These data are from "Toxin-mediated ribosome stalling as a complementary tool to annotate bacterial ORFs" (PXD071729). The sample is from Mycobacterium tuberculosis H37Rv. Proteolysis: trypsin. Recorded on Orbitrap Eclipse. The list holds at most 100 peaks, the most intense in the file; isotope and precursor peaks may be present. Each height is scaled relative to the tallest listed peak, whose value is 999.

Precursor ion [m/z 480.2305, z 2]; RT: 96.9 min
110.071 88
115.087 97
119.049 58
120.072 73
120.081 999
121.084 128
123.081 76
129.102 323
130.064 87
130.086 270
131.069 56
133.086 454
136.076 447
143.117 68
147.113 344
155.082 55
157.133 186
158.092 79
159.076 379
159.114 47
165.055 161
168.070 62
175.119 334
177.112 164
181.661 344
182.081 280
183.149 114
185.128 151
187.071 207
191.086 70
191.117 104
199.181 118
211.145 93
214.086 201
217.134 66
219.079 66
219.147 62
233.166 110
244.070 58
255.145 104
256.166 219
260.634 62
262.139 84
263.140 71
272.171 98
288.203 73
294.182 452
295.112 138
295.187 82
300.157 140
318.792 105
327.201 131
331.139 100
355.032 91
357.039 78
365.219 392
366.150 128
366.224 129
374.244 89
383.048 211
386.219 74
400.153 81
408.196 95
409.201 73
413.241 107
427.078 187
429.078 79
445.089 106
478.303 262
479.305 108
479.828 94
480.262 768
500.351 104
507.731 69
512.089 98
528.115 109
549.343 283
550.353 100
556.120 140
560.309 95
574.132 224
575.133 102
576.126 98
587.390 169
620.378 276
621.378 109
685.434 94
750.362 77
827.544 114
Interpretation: DAILFM(ox)AY, 0.98
Matched intensity: 22%
Cleavages seen: 5 of 7
Taxon: Mycobacterium tuberculosis
Order not shown by the fragments: D1-A2, M6-A7
Peaks accounted for:
120.08: immonium F
121.08: immonium F isotope
136.08: immonium Y
159.08: a2
182.08: y1
187.07: b2
300.16: b3
366.15: int FM(ox)A
374.24: int ILF
400.15: y3
408.20: int LFM(ox)
413.24: b4
560.31: b5